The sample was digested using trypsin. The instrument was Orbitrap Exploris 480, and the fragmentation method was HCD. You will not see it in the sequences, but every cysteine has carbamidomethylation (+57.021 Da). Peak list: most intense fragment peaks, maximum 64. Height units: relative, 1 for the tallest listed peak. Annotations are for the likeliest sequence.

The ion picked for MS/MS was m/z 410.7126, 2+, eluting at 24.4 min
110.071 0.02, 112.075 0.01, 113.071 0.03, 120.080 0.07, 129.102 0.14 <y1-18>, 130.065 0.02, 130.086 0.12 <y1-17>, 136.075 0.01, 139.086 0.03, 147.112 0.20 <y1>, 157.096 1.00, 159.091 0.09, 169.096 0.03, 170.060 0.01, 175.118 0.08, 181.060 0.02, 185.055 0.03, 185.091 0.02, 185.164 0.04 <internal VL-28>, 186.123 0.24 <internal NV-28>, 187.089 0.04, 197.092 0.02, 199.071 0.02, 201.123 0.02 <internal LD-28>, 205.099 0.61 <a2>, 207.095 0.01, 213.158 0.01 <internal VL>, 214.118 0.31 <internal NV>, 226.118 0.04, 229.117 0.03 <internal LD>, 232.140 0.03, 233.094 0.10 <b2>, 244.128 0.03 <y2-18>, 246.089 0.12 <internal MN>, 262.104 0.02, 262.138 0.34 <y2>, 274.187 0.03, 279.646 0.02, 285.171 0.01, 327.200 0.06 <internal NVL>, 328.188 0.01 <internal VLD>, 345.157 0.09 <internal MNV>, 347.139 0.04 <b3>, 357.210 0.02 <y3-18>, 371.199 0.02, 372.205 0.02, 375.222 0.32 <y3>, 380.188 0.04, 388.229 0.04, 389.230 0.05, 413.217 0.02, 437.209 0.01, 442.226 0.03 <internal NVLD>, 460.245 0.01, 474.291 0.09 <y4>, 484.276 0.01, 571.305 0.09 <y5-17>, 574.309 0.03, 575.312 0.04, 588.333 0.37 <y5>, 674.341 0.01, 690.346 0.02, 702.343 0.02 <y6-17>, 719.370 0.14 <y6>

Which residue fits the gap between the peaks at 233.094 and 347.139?
gap=114.045; residue=asparagine (N); residue mass=114.043

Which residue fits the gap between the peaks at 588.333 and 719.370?
The two peaks differ by 131.037; this matches methionine (M), residue mass 131.040.

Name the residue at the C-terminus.
Lysine, written K.

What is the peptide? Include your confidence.
1) TMNVLDK, 99%